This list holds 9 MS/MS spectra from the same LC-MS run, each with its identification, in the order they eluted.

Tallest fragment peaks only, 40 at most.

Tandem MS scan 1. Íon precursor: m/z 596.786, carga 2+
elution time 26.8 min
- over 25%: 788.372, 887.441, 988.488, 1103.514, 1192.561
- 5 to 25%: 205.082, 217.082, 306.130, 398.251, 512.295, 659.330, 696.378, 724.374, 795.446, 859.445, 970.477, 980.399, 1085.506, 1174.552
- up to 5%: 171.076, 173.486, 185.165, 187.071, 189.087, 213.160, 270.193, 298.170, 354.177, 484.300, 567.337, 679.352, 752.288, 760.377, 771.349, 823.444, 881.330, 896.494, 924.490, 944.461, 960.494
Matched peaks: y2 (205.082), y3 (306.130), b2 (270.193), b3 (398.251), b4 (512.295), b5 (659.330), b6 (788.372), b7 (887.441), b8 (988.488), b9 (1103.514), y2-18 (187.071), b6-64 (724.374), b6-17 (771.349), b7-64 (823.444), b8-64 (924.490), b8-18 (970.477), b9-18 (1085.506), a4 (484.300), a6 (760.377), a7 (859.445), a8 (960.494), precursor (1192.561), TD-28 internal (189.087), TD internal (217.082)
Peptide: RLQNM[Oxidation]EVTDA
Confidence in the match: secure, 99%
Runners-up: none found
Backbone bonds with an ion: 8 of 9
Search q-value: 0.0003
Protein: Serine--tRNA ligase, cytoplasmic (SARS1, P49591)

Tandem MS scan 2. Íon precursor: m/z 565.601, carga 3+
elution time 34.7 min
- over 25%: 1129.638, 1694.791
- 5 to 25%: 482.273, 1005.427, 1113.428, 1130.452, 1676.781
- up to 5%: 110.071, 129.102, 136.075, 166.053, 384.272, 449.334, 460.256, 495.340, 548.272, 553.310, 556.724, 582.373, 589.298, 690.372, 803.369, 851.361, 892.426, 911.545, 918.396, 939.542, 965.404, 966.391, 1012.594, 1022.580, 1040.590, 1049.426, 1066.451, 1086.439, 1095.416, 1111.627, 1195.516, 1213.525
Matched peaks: y7 (803.369), y8 (918.396), y9 (1005.427), y11 (1213.525), b4 (482.273), b5 (553.310), b6 (690.372), b8 (892.426), y11-18 (1195.516), precursor (1694.791), imm H (110.071), imm Y (136.075)
Peptide: RLPDAHSDYARYSGS
Confidence in the match: probable, 90%
Runners-up: none found
Backbone bonds with an ion: 5 of 14
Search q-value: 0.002
Protein: RNA-binding protein 14 (RBM14, Q96PK6)
Probable second peptide in the scan: RLPKSPPYTA (2+), giving b4 (495.340), y5 (548.272), b5 (582.373), b8 (939.542), b9 (1040.590)

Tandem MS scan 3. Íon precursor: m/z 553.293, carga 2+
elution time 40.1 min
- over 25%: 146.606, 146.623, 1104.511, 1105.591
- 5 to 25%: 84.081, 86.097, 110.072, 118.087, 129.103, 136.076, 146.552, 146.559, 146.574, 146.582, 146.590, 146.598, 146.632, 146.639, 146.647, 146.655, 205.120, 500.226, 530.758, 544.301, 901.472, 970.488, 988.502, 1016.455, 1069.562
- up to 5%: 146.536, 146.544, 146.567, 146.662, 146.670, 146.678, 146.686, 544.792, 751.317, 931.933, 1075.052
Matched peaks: y1 (118.087), y2 (205.120), y7 (751.317), b8 (901.472), b9 (988.502), b9-18 (970.488), imm K-17 (84.081), imm L/I (86.097)
Peptide: KLINEDSTSV
Confidence in the match: probable, 90%
Runners-up: none found
Backbone bonds with an ion: 3 of 9
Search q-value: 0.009
Protein: Zinc finger protein 292 (ZNF292, O60281)

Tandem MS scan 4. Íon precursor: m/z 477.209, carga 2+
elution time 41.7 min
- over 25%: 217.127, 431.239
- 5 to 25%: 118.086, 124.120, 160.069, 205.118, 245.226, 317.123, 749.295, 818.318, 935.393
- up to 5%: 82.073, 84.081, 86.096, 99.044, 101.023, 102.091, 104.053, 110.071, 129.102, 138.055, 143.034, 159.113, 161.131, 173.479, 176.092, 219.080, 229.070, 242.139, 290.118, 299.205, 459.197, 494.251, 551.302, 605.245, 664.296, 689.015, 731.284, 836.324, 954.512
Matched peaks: y1 (118.086), y2 (205.118), y7 (664.296), b2 (219.080), b3 (290.118), b6 (605.245), b8 (749.295), b9 (836.324), b8-18 (731.284), b9-18 (818.318), imm M (104.053)
Peptide: AM[Oxidation]APSMGSSV
Confidence in the match: probable, 90%
Runners-up: none found
Backbone bonds with an ion: 5 of 9
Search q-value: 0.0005
Protein: Homeobox protein Meis1 (MEIS1, O00470)

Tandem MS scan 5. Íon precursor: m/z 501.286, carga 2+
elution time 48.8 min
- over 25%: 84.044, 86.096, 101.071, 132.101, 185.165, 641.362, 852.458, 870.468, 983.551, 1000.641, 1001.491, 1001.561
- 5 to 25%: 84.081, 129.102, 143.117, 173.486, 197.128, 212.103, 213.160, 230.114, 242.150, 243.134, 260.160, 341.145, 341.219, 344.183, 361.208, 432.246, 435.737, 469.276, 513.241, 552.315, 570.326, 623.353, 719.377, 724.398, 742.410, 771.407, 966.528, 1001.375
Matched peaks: y1 (132.101), y2 (260.160), y3 (361.208), y4 (432.246), b2 (213.160), b3 (341.219), b4 (469.276), b5 (570.326), b6 (641.362), b7 (742.410), b8 (870.468), y2-18 (242.150), y2-17 (243.134), y3-17 (344.183), y7-18 (771.407), b5-18 (552.315), b6-18 (623.353), b7-18 (724.398), b8-18 (852.458), a2 (185.165), precursor (1001.561), QT-18 internal (212.103), QT internal (230.114), imm Q-17 (84.044), imm L/I (86.096), imm Q (101.071)
Peptide: VLQQTATQI
Confidence in the match: secure, 99%
Runners-up: none found
Backbone bonds with an ion: 7 of 8
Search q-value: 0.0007
Protein: Mediator of RNA polymerase II transcription subunit 24 (MED24, O75448)

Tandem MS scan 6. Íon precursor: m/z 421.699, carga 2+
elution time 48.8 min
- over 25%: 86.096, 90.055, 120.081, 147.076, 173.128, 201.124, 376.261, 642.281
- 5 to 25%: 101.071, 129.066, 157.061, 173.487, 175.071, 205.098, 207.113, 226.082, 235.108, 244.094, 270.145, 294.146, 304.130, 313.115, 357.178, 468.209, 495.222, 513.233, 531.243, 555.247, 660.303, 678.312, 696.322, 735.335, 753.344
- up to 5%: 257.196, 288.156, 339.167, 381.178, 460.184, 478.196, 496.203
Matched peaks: y1 (90.055), y2 (147.076), y3 (294.146), y4 (381.178), y5 (468.209), y6 (555.247), y7 (642.281), b2 (201.124), b3 (288.156), b7 (696.322), b8 (753.344), y2-18 (129.066), b3-18 (270.145), b4-18 (357.178), b6-18 (531.243), b7-18 (678.312), b8-18 (735.335), a2 (173.128), SS-18 internal (157.061), SS internal (175.071), FG internal (205.098), SF-28 internal (207.113), SF internal (235.108), imm L/I (86.096), imm F (120.081)
Peptide: SISSSSFGA
Confidence in the match: secure, 99%
Runners-up: none found
Backbone bonds with an ion: 7 of 8
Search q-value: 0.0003
Protein: Reticulon-3 (RTN3, O95197)

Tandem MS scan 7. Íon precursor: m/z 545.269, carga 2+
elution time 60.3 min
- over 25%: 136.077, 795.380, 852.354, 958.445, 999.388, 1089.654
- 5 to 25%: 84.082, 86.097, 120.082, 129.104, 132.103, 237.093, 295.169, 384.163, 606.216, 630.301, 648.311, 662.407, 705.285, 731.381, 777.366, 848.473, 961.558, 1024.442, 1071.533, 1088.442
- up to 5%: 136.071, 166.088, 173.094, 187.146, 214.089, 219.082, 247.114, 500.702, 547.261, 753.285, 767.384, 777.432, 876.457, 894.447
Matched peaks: y1 (132.103), y2 (295.169), b5 (547.261), b6 (648.311), b7 (795.380), b8 (958.445), b6-18 (630.301), b7-64 (731.381), b7-18 (777.366), b8-64 (894.447), a7 (767.384), AM[Oxidation] internal (219.082), imm K-17 (84.082), imm L/I (86.097), imm F (120.082), imm Y (136.077)
Peptide: KAM[Oxidation]AETFYL
Confidence in the match: secure, 99%
Runners-up: none found
Backbone bonds with an ion: 4 of 8
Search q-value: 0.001
Protein: Nuclease EXOG, mitochondrial (EXOG, Q9Y2C4)

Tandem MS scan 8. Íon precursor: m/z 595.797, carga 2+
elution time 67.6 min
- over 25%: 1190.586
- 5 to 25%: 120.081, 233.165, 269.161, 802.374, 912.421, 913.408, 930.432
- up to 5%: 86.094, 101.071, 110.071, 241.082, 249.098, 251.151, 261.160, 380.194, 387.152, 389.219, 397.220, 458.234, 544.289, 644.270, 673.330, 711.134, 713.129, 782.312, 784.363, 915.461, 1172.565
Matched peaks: y2 (269.161), y3 (397.220), y4 (544.289), y5 (673.330), y6 (802.374), y7 (930.432), b2 (261.160), b3 (389.219), y2-18 (251.151), y3-17 (380.194), y6-18 (784.363), y7-18 (912.421), y7-17 (913.408), a2 (233.165), precursor (1190.586), QEE internal (387.152), imm L/I (86.094), imm Q (101.071), imm H (110.071), imm F (120.081)
Peptide: FIQEEFQHL
Confidence in the match: secure, 99%
Runners-up: none found
Backbone bonds with an ion: 6 of 8
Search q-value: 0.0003
Protein: Tafazzin (TAFAZZIN, Q16635)

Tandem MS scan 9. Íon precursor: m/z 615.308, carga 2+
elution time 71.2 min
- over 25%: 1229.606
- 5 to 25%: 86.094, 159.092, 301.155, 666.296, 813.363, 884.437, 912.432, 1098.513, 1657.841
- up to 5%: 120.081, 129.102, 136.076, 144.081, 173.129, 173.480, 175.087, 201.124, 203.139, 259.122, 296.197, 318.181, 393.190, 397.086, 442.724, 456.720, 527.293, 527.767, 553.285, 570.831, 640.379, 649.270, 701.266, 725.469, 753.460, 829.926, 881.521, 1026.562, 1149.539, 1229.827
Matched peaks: y2 (318.181), b5 (666.296), b6 (813.363), b7 (912.432), b7^2 (456.720), b8 (1098.513), b5-17 (649.270), a7 (884.437), precursor (1229.606), imm L/I (86.094), imm F (120.081), imm W (159.092)
Peptide: RQHEDFVWL
Confidence in the match: secure, 99%
Runners-up: none found
Backbone bonds with an ion: 4 of 8
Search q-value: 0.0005
Protein: Sorting nexin-5 (SNX5, Q9Y5X3)

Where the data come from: The sample under study is from Homo sapiens. Conditions of this sample: run type: fraction series; strain: SK-N-MC expressing HLA-A*02:01; material: cells; health: Ewing sarcoma; treatment: untreated; extract: HLA class I peptides (bb7.2 immunoprecipitation); fraction: 3. The peptides under study were measured in the absence of a protease digestion step. Instrument = Orbitrap Fusion.